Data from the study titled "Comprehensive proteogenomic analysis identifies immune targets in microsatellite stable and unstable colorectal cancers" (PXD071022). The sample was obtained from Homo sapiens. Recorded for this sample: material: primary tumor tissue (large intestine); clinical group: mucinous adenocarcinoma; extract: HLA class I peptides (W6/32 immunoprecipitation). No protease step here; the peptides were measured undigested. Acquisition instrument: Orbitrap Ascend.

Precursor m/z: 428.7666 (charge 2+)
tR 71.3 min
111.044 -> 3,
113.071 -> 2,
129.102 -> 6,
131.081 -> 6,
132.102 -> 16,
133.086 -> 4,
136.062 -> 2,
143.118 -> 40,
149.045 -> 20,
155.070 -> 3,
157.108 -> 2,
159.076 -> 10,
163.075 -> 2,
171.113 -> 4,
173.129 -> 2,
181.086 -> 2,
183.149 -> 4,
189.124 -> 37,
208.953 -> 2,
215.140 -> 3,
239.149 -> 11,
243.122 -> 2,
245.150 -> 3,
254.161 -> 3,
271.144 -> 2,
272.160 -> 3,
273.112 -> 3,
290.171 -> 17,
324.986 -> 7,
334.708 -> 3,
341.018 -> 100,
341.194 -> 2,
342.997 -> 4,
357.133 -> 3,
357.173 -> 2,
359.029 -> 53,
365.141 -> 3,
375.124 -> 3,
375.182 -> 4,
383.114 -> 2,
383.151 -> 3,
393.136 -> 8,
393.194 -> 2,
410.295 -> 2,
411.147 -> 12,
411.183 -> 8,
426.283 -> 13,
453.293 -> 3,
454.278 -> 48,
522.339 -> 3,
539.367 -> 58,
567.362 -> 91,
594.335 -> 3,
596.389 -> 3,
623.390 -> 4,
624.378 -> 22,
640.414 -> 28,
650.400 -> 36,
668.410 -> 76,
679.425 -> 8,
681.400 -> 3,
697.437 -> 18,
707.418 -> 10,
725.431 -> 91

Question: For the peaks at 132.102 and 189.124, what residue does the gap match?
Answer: Between the peaks lies a gap of 57.022, matching glycine (G), for which the residue mass is 57.021.

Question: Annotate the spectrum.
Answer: [(132.102, "y1 +I"), (189.124, "y2 +G"), (290.171, "y3 +T"), (254.161, "b2 +RP"), (341.194, "b3 +S"), (454.278, "b4 +L"), (567.362, "b5 +I"), (668.410, "b6 +T"), (334.708, "b6(2+)"), (725.431, "b7 +G"), (171.113, "y2-H2O"), (272.160, "y3-H2O"), (650.400, "b6-H2O"), (707.418, "b7-H2O"), (426.283, "a4"), (539.367, "a5"), (640.414, "a6"), (697.437, "a7"), (131.081, "internal TG-CO"), (159.076, "internal TG"), (215.140, "internal IT")]

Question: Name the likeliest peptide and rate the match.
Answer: RPSLITGI (prob. 0.99)

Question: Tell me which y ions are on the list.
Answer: y1, y2 and y3.